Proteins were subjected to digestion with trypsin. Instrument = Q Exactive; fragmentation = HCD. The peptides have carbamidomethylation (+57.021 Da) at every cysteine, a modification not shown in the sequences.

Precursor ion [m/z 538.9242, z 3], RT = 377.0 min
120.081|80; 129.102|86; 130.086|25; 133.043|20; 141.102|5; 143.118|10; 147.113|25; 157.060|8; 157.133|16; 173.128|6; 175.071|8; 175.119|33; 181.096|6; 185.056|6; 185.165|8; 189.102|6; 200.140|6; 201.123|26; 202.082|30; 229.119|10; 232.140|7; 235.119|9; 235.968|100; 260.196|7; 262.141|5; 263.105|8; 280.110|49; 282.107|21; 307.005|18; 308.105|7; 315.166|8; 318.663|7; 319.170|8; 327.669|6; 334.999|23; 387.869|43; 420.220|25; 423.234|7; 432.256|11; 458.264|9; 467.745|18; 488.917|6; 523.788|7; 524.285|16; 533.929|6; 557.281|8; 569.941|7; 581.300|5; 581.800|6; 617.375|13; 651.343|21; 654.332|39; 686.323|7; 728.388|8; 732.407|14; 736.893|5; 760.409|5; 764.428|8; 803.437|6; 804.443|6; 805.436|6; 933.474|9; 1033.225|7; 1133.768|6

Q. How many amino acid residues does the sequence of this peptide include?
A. 14 residues long.

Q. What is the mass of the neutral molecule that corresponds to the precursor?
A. M = (m/z − 1.00728) × 3 = 1613.751 Da.

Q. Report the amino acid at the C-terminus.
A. R = arginine.

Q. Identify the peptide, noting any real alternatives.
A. CFFDIEADGKSIGR (secure)

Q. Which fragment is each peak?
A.
120.081  immonium F
280.110  a2
654.332  y12++
175.119  y1
133.043  a1
732.407  y7
617.375  y6
432.256  y4
308.105  b2
232.140  y2
803.437  y8

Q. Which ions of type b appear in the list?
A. b2.